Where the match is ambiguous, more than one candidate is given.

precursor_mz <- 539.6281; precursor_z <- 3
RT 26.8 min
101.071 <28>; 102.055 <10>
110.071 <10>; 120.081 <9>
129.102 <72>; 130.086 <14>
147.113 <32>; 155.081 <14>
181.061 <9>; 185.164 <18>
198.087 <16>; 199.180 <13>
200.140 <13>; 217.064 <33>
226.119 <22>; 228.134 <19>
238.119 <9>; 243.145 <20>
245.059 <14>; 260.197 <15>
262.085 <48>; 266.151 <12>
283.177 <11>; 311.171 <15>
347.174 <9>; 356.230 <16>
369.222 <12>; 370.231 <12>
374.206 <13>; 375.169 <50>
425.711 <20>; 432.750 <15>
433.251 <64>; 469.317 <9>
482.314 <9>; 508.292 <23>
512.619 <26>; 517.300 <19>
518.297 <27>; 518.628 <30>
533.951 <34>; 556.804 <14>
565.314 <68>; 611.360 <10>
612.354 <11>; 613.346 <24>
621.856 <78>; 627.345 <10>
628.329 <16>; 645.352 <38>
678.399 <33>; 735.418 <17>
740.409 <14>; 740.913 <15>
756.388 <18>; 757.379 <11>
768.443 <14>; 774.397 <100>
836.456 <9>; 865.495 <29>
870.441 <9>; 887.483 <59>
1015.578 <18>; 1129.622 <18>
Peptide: M[Oxidation]NIINKIEQEQLK (high, 99%)
Modified residues: oxidation on M1
Precursor mass error: +1.3 ppm
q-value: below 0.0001
From protein: Large ribosomal subunit protein bL19 (rplS, B2UM93)
Location: 1-13
Measured neutral mass: 1615.862 Da
Residues whose order the peaks leave open: E10-Q11
Marked peaks: 147.113 y1+; 260.197 y2+; 517.300 y4+; 645.352 y5+; 774.397 y6+; 887.483 y7+; 1015.578 y8+; 508.292 y8++; 1129.622 y9+; 565.314 y9++; 621.856 y10++; 678.399 y11++; 735.418 y12++; 262.085 b2+; 375.169 b3+; 129.102 y1-H2O+; 130.086 y1-NH3+; 627.345 y5-H2O+; 628.329 y5-NH3+; 756.388 y6-H2O+; 757.379 y6-NH3+; 556.804 y9-NH3++; 613.346 y10-NH3++; 198.087 b2-CH4SO+; 245.059 b2-NH3+; 311.171 b3-CH4SO+; 347.174 a3+; 518.297 p-CH4SO+++; 533.951 p-NH3+++; 200.140 int NI-CO; 228.134 int NI; 243.145 int NK; 356.230 int INK; 469.317 int IINK; 101.071 imm Q; 102.055 imm E; 518.628 p-CH4SO+++ 13C

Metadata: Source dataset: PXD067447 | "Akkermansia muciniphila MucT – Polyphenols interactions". Biological source: Akkermansia muciniphila ATCC BAA-835. Conditions of this sample: strain: MucT (ATCC BAA-835); material: cells; medium: basal medium; treatment: vehicle control; time: 21 h. Digested with trypsin. The instrument in this experiment was Orbitrap Exploris 480; ions were fragmented by HCD.